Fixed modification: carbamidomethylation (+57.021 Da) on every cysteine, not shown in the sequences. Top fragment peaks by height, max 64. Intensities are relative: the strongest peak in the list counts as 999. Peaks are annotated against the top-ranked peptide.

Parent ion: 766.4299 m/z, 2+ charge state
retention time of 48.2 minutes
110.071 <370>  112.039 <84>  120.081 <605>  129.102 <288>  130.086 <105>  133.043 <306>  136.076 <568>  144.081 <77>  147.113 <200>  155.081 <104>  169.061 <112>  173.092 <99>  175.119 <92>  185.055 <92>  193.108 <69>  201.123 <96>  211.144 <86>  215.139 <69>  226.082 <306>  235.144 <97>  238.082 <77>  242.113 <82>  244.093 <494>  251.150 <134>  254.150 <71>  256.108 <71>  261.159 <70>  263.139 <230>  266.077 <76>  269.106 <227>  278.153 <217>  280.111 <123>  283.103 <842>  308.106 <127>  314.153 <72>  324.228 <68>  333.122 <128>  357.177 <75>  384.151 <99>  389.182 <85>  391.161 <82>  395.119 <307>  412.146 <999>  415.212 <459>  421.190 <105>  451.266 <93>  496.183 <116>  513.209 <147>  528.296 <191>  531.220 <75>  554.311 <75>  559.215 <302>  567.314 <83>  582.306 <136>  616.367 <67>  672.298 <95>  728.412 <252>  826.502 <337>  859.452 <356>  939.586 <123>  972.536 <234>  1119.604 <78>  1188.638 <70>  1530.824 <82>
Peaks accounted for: 147.113 [y1 +K]; 616.367 [y5]; 826.502 [y7 +PI]; 939.586 [y8 +I]; 173.092 [b2 +TA]; 333.122 [b3 +C]; 129.102 [y1-H2O]; 130.086 [y1-NH3]; 155.081 [b2-H2O]; 120.081 [F immonium]; 133.043 [C(cam) immonium]
Candidate peptides:
1. TACFIIPILQDLK | 90%
Modified residues: only the fixed ones
Elemental formula: C71H118N16O19S
Theoretical neutral mass: 1530.8480 Da
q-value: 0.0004
From protein: ATP-dependent RNA helicase DDX47, putative (PF3D7_0218400, O96264)
Location: 207-219
Species: Plasmodium falciparum
Precursor neutral mass: 1530.845 Da
Order taken from the database: T1-A2, F4-I5, P7-I8, L9-L12

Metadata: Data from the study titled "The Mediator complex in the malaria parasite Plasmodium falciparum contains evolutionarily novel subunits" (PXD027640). Sample organism: Plasmodium falciparum 3D7. Recorded for this sample: strain: 3D7; genotype: PfMed31 HA-tagged; treatment: bait: PfMed31-HA. Proteolysis: trypsin. Instrument: Q Exactive.